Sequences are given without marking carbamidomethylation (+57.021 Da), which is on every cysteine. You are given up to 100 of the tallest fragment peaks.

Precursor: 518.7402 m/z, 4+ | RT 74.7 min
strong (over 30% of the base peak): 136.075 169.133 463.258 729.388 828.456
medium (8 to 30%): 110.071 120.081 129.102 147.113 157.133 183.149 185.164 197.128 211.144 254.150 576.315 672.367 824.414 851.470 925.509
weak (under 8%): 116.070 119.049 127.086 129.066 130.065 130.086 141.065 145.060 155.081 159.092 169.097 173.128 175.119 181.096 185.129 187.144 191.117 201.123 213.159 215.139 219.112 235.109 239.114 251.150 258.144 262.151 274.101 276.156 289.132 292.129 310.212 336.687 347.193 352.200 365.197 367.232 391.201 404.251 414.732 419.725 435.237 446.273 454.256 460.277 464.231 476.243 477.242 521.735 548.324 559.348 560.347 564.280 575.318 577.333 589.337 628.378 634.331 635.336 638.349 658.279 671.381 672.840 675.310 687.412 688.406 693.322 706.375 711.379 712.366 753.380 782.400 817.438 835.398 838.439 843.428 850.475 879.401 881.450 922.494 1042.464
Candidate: ELTHIYSGEYWECKEK (99%)
Modifications: only the fixed ones | Calculated mass: 2070.9357 Da | Mass error: -1.9 ppm | Intensity explained: 18% | Backbone bonds with an ion: 8 of 15 | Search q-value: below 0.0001 | From protein: Oxysterol-binding protein 1 (Osbp, Q3B7Z2) | Residues: 780-795 | Species: Mus musculus | Measured neutral mass: 2070.932 Da | Order taken from the database: E1-Y6, S7-E9
Fragment ions:
| m/z | ion |
|---|---|
| 147.113 | y1 |
| 276.156 | y2 |
| 404.251 | y3 |
| 564.280 | y4 |
| 693.322 | y5 |
| 879.401 | y6 |
| 1042.464 | y7 |
| 521.735 | y7^2 |
| 658.279 | y10^2 |
| 129.102 | y1-H2O |
| 130.086 | y1-NH3 |
| 258.144 | y2-H2O |
| 675.310 | y5-H2O |
| 576.315 | b5-H2O |
| 215.139 | a2 |
| 110.071 | H immonium |
| 136.075 | Y immonium |
| 159.092 | W immonium |
Likely interfering peptide: LAYQVLAEK, 2+, precursor 517.80. Ions: b2 185.129, y3 347.193, y4 460.277, y5 559.348, b5 575.318, b6 688.406

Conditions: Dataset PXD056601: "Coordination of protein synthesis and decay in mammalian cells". Taxonomy: Mus musculus. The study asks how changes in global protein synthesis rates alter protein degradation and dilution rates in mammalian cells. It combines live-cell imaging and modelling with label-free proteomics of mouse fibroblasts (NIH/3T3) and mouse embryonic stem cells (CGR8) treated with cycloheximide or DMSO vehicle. FASP digestion (TCEP reduction, iodoacetamide alkylation, trypsin/LysC), C18 StageTip desalting; nanoLC on 50 cm C18 column, 150 min gradient, Orbitrap Exploris 480, data-dependent HCD acquisition, label-free quantification. Protease: trypsin. Setup: Orbitrap Exploris 480, HCD.